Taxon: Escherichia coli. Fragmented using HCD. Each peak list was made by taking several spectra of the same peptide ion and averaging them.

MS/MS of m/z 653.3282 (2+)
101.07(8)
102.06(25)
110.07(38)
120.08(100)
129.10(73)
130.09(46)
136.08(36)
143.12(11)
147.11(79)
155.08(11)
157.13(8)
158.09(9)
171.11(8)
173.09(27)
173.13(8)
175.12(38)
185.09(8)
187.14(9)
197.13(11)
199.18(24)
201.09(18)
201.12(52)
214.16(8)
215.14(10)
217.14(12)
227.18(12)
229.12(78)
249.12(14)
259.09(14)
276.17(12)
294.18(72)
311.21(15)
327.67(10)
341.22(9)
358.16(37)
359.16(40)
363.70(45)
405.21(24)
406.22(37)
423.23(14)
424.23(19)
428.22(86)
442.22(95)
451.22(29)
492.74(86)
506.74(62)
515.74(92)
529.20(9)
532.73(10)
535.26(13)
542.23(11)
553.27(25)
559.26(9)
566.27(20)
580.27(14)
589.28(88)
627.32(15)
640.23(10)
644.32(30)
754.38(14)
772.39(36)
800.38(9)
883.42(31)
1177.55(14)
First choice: LINYLVEEFK and a potassium ion in place of a proton (+37.956 Da), position not fixed by the fragments [99%]
Fragment assignments:
147.11 → y1+ +K
294.18 → y2+ +F
423.23 → y3+ +E
227.18 → b2+ +LI
341.22 → b3+ +N
129.10 → y1-H2O+
130.09 → y1-NH3+
276.17 → y2-H2O+
405.21 → y3-H2O+
199.18 → a2+
644.32 → precursor-H2O++
102.06 → imm. E
120.08 → imm. F
136.08 → imm. Y